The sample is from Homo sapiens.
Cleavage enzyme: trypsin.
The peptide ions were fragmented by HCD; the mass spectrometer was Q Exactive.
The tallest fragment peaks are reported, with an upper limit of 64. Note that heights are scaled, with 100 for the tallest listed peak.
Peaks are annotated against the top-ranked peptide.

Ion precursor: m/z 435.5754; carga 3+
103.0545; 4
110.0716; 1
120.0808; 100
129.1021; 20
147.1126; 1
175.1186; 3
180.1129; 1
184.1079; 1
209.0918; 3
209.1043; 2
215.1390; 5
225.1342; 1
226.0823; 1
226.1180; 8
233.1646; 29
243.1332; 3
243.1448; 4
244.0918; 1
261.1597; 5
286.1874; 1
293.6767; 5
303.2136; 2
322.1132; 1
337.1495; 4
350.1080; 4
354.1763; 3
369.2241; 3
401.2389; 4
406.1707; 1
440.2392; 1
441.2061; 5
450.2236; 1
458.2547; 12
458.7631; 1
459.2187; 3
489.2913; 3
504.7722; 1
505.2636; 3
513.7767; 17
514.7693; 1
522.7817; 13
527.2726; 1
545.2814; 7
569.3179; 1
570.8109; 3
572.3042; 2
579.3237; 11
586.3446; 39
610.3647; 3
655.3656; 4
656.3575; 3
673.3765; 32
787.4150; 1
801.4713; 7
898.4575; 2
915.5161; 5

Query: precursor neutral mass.
1303.704 Da. Working: subtract the proton mass 1.00728 from the m/z, then multiply by 3.

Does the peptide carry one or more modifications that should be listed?
No modifications to list.

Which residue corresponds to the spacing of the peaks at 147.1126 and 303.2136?
Observed difference: 156.1010. Matching residue: arginine (R). Residue mass: 156.1011.

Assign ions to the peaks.
  120.0808 imm F
  129.1021 y(1)-H2O
  147.1126 y(1)
  215.1390 internal LE-CO
  226.0823 internal EN-H2O
  233.1646 a(2)
  243.1332 internal LE
  243.1448 internal NK
  244.0918 internal EN
  261.1597 b(2)
  286.1874 y(2)-NH3
  293.6767 y(4)++
  303.2136 y(2)
  401.2389 y(6)++
  440.2392 internal PWR
  459.2187 internal ENKS
  489.2913 y(3)
  513.7767 y(8)-H2O++
  522.7817 y(8)++
  527.2726 internal SPWR
  569.3179 y(4)-NH3
  579.3237 y(9)++
  586.3446 y(4)
  655.3656 y(5)-H2O
  673.3765 y(5)
  801.4713 y(6)
  915.5161 y(7)

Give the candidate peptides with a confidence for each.
FLENKSPWRK (99%)

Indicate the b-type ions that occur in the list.
b2.

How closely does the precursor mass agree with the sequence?
The calculated m/z is 435.5752, so the error is +0.5 ppm.

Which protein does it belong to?
NADH dehydrogenase [ubiquinone] 1 beta subcomplex subunit 6 (NDUFB6, O95139), residues 50 to 59.

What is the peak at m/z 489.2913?
m/z 489.2913 = y(3); the last 3 residues (WRK), charge 1+.